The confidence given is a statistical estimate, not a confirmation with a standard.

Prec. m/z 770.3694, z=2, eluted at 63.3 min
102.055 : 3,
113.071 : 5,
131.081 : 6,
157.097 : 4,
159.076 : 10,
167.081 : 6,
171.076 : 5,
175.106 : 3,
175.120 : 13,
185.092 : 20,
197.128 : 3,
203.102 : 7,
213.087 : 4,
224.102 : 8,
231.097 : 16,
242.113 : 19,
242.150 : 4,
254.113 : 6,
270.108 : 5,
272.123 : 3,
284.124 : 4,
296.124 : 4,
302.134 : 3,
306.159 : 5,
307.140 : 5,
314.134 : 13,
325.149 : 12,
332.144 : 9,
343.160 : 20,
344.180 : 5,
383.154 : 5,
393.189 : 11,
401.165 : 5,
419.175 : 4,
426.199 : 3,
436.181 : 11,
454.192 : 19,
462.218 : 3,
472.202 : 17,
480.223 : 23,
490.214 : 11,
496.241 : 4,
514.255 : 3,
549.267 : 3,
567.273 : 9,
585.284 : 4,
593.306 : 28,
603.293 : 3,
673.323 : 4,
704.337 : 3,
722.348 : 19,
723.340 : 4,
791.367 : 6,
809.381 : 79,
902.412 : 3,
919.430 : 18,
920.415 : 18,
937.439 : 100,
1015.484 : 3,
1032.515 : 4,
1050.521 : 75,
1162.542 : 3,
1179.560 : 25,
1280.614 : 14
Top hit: ASTTEIQSELSSMR, 99%
Mods: none
Formula: C61H106N18O26S
Calculated mass: 1538.7246 Da
Species: Bos taurus
Order not fixed by the main ion series: A1-S2
Peaks accounted for: 175.12: y1; 306.16: y2; 393.19: y3; 480.22: y4; 593.31: y5; 722.35: y6; 809.38: y7; 937.44: y8; 1050.52: y9; 1179.56: y10; 1280.61: y11; 159.08: b2; 490.21: b5; 603.29: b6; 704.34: y6-H2O; 791.37: y7-H2O; 919.43: y8-H2O; 920.42: y8-NH3; 1032.52: y9-H2O; 1162.54: y10-NH3; 242.11: b3-H2O; 343.16: b4-H2O; 472.20: b5-H2O; 585.28: b6-H2O; 131.08: a2; 462.22: a5; 175.11: int(TT-CO); 185.09: int(TT-H2O); 203.10: int(TT); 213.09: int(TE-H2O); 231.10: int(TE); 242.15: int(IQ); 314.13: int(TTE-H2O); 332.14: int(TTE); 344.18: int(TEI); 419.18: int(STTE); 102.06: imm(E)

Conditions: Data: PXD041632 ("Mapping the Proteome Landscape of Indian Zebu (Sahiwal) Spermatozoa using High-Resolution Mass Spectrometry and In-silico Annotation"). Sample source (organism): Bos taurus. Sample conditions: strain: Sahiwal; material: spermatozoa. Peptides were produced with trypsin as the protease. Analysis was carried out on maXis.